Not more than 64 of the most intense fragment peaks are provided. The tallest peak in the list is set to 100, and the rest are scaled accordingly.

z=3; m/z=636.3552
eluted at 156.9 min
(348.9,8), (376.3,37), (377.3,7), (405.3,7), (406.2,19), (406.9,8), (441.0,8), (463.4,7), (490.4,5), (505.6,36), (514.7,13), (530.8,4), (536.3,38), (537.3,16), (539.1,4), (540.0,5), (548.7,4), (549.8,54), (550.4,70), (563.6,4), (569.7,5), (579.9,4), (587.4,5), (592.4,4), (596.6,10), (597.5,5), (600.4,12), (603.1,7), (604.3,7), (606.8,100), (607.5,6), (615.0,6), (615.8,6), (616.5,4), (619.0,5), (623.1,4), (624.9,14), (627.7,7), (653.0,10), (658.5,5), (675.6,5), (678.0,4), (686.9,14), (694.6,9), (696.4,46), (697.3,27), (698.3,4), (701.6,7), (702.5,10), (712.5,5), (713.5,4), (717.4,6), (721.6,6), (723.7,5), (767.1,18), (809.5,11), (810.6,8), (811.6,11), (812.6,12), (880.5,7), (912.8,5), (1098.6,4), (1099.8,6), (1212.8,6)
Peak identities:
348.9: y3²⁺
376.3: y1
377.3: y1+i
405.3: y4²⁺
406.2: b6²⁺
505.6: y6²⁺ or b8-H2O²⁺
514.7: b8²⁺
536.3: y2
537.3: y2+i
549.8: b9²⁺
606.8: b10²⁺
696.4: y3
697.3: y3+i
702.5: y10-H2O²⁺
712.5: b5
809.5: y4
811.6: b6
880.5: y5
1098.6: b9
What it could be: {"(tmt)-AANILVSEALC(cam)C(cam)K(tmt)": "99%"}
Formula: C76[13C]8H145N19[15N]2O24S2
Precursor mass error: +0.8 ppm
Intensity explained: 56%
Bond coverage: 7 of 12
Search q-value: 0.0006
From protein: Tyrosine-protein kinase Blk (BLK, P51451)
Protein positions: 363-375
Species: Homo sapiens

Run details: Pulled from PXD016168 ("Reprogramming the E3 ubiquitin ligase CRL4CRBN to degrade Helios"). Species: Homo sapiens. Recorded for this sample: run type: fraction series; strain: Jurkat; material: cells; health: T-cell acute lymphoblastic leukemia cell line; time: 4 hours; tmt channels: vehicle (DMSO) x3, ALV1 1 µM, ALV2 1 µM; fraction: 16. For digestion, trypsin was used. Acquisition: CID on Orbitrap Fusion Lumos. The fragment scans are low resolution (about ±0.5 m/z).